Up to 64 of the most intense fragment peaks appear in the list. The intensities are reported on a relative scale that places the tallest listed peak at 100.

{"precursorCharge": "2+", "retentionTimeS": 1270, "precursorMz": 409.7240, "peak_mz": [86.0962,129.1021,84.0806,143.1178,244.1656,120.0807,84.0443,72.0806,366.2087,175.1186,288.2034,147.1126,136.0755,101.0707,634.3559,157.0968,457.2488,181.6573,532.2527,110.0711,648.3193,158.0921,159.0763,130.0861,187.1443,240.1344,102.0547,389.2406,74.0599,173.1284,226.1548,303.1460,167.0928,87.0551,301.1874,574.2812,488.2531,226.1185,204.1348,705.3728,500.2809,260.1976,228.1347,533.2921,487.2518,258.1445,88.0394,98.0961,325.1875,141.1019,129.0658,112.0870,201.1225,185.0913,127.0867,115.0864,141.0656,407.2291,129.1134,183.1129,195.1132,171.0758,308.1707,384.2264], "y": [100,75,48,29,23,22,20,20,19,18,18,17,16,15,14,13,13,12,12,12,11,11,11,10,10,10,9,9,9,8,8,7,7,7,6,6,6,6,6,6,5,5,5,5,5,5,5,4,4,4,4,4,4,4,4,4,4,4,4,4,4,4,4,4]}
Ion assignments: 147.11 -> y1 +K, 244.17 -> y2 +P, 407.23 -> y3 +Y, 634.36 -> y6 +GAV, 366.21 -> y7^2 +P, 185.09 -> b2 +SP, 129.10 -> y1-H2O, 130.09 -> y1-NH3, 226.15 -> y2-H2O, 157.10 -> a2, 72.08 -> imm. V, 84.08 -> imm. K-NH3, 136.08 -> imm. Y
Best match: SPGAVYPK
Posterior probability: 0.99
Modified residues: none | Chemical formula: C38H59N9O11 | Precursor mass error: +0.1 ppm | Share of listed intensity explained: 35% | Stretches of unproven order: G3-V5

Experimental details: The sample was sourced from Mus musculus. The sample: material: keratinocytes; genotype: Cre-inducible TurboID-MAP3K1 transgenic. Protease for the digest: trypsin. Instrument: Orbitrap Eclipse (fragmentation by HCD).